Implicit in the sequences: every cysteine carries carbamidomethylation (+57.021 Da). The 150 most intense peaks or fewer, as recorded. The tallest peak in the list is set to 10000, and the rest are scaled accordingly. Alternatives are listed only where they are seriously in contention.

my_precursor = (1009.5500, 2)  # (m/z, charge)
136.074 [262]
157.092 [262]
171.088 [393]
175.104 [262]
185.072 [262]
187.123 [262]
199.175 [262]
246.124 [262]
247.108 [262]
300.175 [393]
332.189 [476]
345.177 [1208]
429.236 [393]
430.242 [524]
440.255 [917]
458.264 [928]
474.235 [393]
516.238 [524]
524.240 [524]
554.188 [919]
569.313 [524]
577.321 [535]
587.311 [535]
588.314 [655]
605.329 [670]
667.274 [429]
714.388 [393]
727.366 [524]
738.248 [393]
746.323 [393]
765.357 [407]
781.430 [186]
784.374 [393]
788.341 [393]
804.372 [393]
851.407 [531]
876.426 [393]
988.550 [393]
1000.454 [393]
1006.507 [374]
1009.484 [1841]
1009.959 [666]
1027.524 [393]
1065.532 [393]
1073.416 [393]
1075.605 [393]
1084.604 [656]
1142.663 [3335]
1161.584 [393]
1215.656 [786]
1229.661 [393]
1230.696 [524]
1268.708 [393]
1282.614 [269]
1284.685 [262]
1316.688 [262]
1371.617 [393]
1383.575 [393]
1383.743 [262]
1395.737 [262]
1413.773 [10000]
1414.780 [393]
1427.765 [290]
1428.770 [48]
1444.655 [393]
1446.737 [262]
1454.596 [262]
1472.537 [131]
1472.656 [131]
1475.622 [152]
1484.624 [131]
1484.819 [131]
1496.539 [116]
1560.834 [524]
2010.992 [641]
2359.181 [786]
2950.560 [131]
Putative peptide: GTSVLFPSSPGPSIFLVAGGK
Est. probability: 0.90
Lower-ranked matches: none found
Chemical formula: C94H148N22O27; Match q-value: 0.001; Protein: mannose-6-phosphate isomerase (E5676_scaffold451G002180, A0A5D3BQZ9); Residues: 365-385; Protein's organism: Cucumis melo; Measured neutral mass: 2017.085 Da; Residues whose order the peaks leave open: G1-V4, P7-S9, P10-V17, A18-K21
Peak annotations:
332.19 → y4
345.18 → b4
440.26 → b5-H2O
458.26 → b5
587.31 → b6-H2O
605.33 → b6
1142.66 → y12
1395.74 → y15-H2O
1413.77 → y15
1414.78 → y15 isotope
1560.83 → y16

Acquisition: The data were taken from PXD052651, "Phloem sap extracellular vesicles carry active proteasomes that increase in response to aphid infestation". This sample is of Cucumis melo var. momordica origin. Experimental condition: material: phloem sap extracellular vesicles. Proteolytic enzyme: trypsin. Instrument for these spectra: TripleTOF 5600.